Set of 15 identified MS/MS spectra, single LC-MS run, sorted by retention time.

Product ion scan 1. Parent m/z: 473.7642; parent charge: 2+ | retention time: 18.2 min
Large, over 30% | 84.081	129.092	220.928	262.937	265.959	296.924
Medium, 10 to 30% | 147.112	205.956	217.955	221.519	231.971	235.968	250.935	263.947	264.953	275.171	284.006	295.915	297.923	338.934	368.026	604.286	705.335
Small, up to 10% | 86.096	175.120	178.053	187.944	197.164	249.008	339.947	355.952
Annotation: y1 +K = 147.112, y3 +GA = 275.171, y6 +EAE = 604.286, y7 +T = 705.335, imm K-NH3 = 84.081, imm L/I = 86.096
Proposed peptide: KLTEAEGAK
Match confidence: fairly confident
Alternatives: none in contention
Precursor error: +0.8 ppm | Matched intensity: 20% | Cleavages seen: 4 of 8 | Order not shown by the fragments: K1-L2, E4-E6, G7-A8

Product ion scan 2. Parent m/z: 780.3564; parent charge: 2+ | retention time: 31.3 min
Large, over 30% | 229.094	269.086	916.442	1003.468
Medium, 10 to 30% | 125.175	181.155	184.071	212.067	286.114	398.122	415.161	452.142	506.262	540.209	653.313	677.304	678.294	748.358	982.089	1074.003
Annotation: y5 = 506.262, y8 +AGN = 748.358, y10 +PA = 916.442, y11 +S = 1003.468, b2 +NN = 229.094, b3 +G = 286.114, b4 +E = 415.161, b2-NH3 = 212.067, b3-NH3 = 269.086, b6-NH3 = 540.209
Proposed peptide: NNGEAASPAAGNNTGSK
Match confidence: fairly confident
Alternatives: none in contention
Precursor error: +0.7 ppm | Matched intensity: 64% | Cleavages seen: 7 of 16 | Order not shown by the fragments: P8-A9, A10-N12, N13-K17

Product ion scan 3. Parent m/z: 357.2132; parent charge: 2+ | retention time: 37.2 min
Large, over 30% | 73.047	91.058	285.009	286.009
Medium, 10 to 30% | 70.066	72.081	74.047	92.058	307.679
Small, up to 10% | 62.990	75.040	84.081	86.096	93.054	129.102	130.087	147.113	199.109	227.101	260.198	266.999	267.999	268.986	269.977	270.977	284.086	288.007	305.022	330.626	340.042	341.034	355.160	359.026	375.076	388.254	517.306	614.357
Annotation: y1 +K = 147.113, y2 +L = 260.198, y4 +GA = 388.254, y5 +E = 517.306, y6 +P = 614.357, y6++ = 307.679, y1-H2O = 129.102, y1-NH3 = 130.087, imm P = 70.066, imm V = 72.081, imm K-NH3 = 84.081, imm L/I = 86.096
Proposed peptide: VPEGALK
Match confidence: fairly confident
Alternatives: none in contention
Precursor error: -0.1 ppm | Matched intensity: 16% | Cleavages seen: 5 of 6 | Order not shown by the fragments: G4-A5

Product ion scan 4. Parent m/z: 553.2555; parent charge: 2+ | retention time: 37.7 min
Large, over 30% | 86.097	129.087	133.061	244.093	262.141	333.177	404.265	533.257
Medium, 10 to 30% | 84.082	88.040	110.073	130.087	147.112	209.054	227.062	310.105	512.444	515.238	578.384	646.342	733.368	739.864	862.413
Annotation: y1 +K = 147.112, y2 +D = 262.141, y3 +A = 333.177, y5 +EA = 533.257, y6 +I = 646.342, y7 +S = 733.368, y8 +E = 862.413, b2 +DQ = 244.093, y1-NH3 = 130.087, y5-H2O = 515.238, b2-NH3 = 227.062, a1 = 88.040, imm K-NH3 = 84.082, imm L/I = 86.097
Proposed peptide: DQESIEAADK
Match confidence: confident
Alternatives: none in contention
Precursor error: +2.7 ppm | Matched intensity: 60% | Cleavages seen: 7 of 9 | Order not shown by the fragments: D1-Q2, E6-A7

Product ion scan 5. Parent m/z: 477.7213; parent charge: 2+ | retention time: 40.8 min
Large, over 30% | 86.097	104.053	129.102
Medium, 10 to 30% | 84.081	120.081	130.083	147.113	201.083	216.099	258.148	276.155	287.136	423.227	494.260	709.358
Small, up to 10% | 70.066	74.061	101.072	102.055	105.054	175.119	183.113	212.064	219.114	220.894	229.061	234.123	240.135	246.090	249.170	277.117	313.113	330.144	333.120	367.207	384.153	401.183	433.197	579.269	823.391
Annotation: y1 +K = 147.113, y2 +E = 276.155, y3 +F = 423.227, y4 +A = 494.260, y6 +SQ = 709.358, y7 +N = 823.391, b2 +MN = 246.090, b3 +S = 333.120, y1-H2O = 129.102, y2-H2O = 258.148, b2-NH3 = 229.061, SQ internal = 216.099, AF internal = 219.114, FE internal = 277.117, SQA internal = 287.136, imm K-NH3 = 84.081, imm Q = 101.072, imm E = 102.055, imm M = 104.053, imm F = 120.081
Proposed peptide: MNSQAFEK
Match confidence: confident
Alternatives: none in contention
Precursor error: +0.4 ppm | Matched intensity: 65% | Cleavages seen: 7 of 7 | Order not shown by the fragments: none

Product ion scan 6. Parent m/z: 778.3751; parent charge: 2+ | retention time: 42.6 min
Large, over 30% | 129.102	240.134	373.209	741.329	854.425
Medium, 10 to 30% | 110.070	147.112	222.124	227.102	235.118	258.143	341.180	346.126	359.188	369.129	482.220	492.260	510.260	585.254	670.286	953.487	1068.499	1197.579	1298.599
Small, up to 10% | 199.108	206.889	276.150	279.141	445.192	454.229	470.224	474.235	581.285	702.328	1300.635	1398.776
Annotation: y1 +K = 147.112, y2 +E = 276.150, y3 +P = 373.209, y4 +H = 510.260, y5 +C(cam) = 670.286, y6 +A = 741.329, y7 +I = 854.425, y8 +V = 953.487, y9 +D = 1068.499, y10 +E = 1197.579, y11 +T = 1298.599, b2 +EK = 258.143, b3 +T = 359.188, b6 +EDV = 702.328, y1-H2O = 129.102, y4-H2O = 492.260, b2-H2O = 240.134, b3-H2O = 341.180, b4-H2O = 470.224, b5-H2O = 585.254, PE-CO internal = 199.108, PE internal = 227.102, HP internal = 235.118, AC(cam)H internal = 369.129, TEDV internal = 445.192, imm H = 110.070
Proposed peptide: EKTEDVIAC(cam)HPEK
Match confidence: confident
Alternatives: none in contention
Precursor error: +0.5 ppm | Matched intensity: 86% | Cleavages seen: 11 of 12 | Order not shown by the fragments: E1-K2

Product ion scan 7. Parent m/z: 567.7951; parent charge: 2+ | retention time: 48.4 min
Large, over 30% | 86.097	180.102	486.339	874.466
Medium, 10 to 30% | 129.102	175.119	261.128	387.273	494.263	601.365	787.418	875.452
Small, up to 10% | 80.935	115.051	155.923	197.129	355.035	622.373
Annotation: y1 +R = 175.119, y3 +IV = 387.273, y4 +V = 486.339, y5 +D = 601.365, y7 +GE = 787.418, y8 +S = 874.466, b2 +IM(ox) = 261.128, b2-CH4SO = 197.129, imm L/I = 86.097
Proposed peptide: IM(ox)SGEDVIVR
Match confidence: confident
Alternatives: none in contention
Precursor error: +0.5 ppm | Matched intensity: 56% | Cleavages seen: 6 of 9 | Order not shown by the fragments: I1-M2, G4-E5, I8-V9

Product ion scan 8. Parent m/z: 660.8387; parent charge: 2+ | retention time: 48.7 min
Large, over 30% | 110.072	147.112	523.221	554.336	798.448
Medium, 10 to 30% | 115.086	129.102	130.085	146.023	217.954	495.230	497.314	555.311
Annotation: y1 +K = 147.112, y5 = 497.314, y6 +G = 554.336, y8 +PF = 798.448, b5 = 523.221, y1-H2O = 129.102, y1-NH3 = 130.085, a5 = 495.230, imm H = 110.072
Proposed peptide: ADAQHPFGPGPVK
Match confidence: fairly confident
Alternatives: none in contention
Precursor error: +0.5 ppm | Matched intensity: 84% | Cleavages seen: 4 of 12 | Order not shown by the fragments: A1-H5, P6-F7, P9-V12

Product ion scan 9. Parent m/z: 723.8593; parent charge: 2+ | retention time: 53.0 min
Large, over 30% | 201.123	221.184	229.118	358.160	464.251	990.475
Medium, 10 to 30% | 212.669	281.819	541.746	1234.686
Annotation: y4 = 464.251, y9 = 990.475, b2 +VE = 229.118, b3 +E = 358.160, a2 = 201.123
Proposed peptide: VEEVPDNVTPYGK
Match confidence: fairly confident
Alternatives: none in contention
Precursor error: +0.2 ppm | Matched intensity: 73% | Cleavages seen: 4 of 12 | Order not shown by the fragments: V1-E2, P5-T9, P10-K13

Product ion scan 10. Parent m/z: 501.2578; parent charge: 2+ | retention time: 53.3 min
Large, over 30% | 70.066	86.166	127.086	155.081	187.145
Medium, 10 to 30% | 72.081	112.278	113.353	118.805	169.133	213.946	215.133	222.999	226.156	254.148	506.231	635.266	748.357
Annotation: y4 = 506.231, y6 +LE = 748.357, b2 +GP = 155.081, b3 +V = 254.148, a2 = 127.086, a3 = 226.156, imm P = 70.066, imm V = 72.081
Proposed peptide: GPVLEEAMR
Match confidence: fairly confident
Alternatives: none in contention
Precursor error: -0.1 ppm | Matched intensity: 62% | Cleavages seen: 3 of 8 | Order not shown by the fragments: G1-P2, L4-E5, E6-R9

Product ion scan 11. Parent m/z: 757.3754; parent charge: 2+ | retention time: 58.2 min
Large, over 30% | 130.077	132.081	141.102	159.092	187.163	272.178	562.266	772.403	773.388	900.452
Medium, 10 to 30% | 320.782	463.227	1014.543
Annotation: y4 = 562.266, y6 +PL = 772.403, y8 +GA = 900.452, a2 = 272.178, PLHD internal = 463.227, imm W = 159.092
Proposed peptide: LWAENGAPLHDYK
Match confidence: fairly confident
Alternatives: none in contention
Precursor error: +0.1 ppm | Matched intensity: 47% | Cleavages seen: 3 of 12 | Order not shown by the fragments: L1-N5, G6-A7, P8-L9, H10-K13

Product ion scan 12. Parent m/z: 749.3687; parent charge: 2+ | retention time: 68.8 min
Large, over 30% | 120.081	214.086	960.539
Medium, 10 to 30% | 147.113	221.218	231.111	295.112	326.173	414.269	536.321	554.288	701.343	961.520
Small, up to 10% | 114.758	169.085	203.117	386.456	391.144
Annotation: y1 +K = 147.113, y8 = 960.539, b2 +FM(ox) = 295.112, b2-CH4SO = 231.111, PVE internal = 326.173, imm F = 120.081
Proposed peptide: FM(ox)QDPVEVEFIK
Match confidence: fairly confident
Alternatives: none in contention
Precursor error: +0.5 ppm | Matched intensity: 37% | Cleavages seen: 3 of 11 | Order not shown by the fragments: F1-M2, Q3-D4, P5-I11

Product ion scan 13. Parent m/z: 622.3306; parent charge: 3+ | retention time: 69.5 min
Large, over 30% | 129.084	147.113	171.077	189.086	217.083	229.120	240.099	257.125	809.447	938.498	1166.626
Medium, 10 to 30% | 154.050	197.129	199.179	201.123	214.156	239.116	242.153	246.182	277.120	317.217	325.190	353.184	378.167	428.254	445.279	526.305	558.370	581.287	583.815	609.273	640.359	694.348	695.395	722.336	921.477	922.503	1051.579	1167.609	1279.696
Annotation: y1 +K = 147.113, y2 +V = 246.182, y3 +A = 317.217, y4 +Q = 445.279, y5 +I = 558.370, y7 +NH = 809.447, y8 +E = 938.498, y9 +I = 1051.579, y9++ = 526.305, y10 +D = 1166.626, y10++ = 583.815, y11 +L = 1279.696, y11++ = 640.359, b2 +SE = 217.083, y4-NH3 = 428.254, y8-NH3 = 921.477, a2 = 189.086, LD-CO internal = 201.123, LD internal = 229.120, QQ internal = 257.125
Proposed peptide: SEQQILDIENHIQAVK
Match confidence: confident
Alternatives: none in contention
Precursor error: +0.5 ppm | Matched intensity: 56% | Cleavages seen: 11 of 15 | Order not shown by the fragments: S1-E2, Q3-I5, N10-H11

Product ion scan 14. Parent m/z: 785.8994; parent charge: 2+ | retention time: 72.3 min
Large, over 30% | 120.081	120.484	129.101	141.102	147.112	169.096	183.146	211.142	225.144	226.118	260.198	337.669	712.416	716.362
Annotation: y1 +K = 147.112, y2 +L = 260.198, y6 = 712.416, b2 +IP = 211.142, y1-H2O = 129.101, a2 = 183.146, PA-CO internal = 141.102, PA internal = 169.096, PAG internal = 226.118, imm F = 120.081
Proposed peptide: IPAGYNQDSFAFLK
Match confidence: fairly confident
Alternatives: none in contention
Precursor error: +1.0 ppm | Matched intensity: 78% | Cleavages seen: 4 of 13 | Order not shown by the fragments: I1-P2, A3-D8, S9-F12

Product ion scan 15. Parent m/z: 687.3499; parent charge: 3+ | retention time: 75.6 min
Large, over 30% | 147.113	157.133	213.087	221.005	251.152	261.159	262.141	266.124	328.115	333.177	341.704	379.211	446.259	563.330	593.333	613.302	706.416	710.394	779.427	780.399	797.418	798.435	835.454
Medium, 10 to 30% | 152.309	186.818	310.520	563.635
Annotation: y1 +K = 147.113, y2 +D = 262.141, y3 +A = 333.177, y4 +L = 446.259, y5 +F = 593.333, y6 +L = 706.416, y7 +E = 835.454, b5 = 563.330, b6 +F = 710.394, b7 +S = 797.418, b11++ = 613.302, b7-H2O = 779.427, b7-NH3 = 780.399, a2 = 157.133, PD internal = 213.087, IH internal = 251.152, LF internal = 261.159, HQ internal = 266.124, PDD internal = 328.115, IHQ internal = 379.211
Proposed peptide: AIIHQFSPDDTELFLADK
Match confidence: confident
Alternatives: none in contention
Precursor error: +0.8 ppm | Matched intensity: 84% | Cleavages seen: 10 of 17 | Order not shown by the fragments: A1-Q5, P8-T11

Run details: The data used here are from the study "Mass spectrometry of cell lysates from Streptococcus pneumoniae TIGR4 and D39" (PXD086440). Organisms in this study: Streptococcus pneumoniae TIGR4 and Streptococcus pneumoniae D39. Digested with trypsin. MS instrument: Q Exactive HF.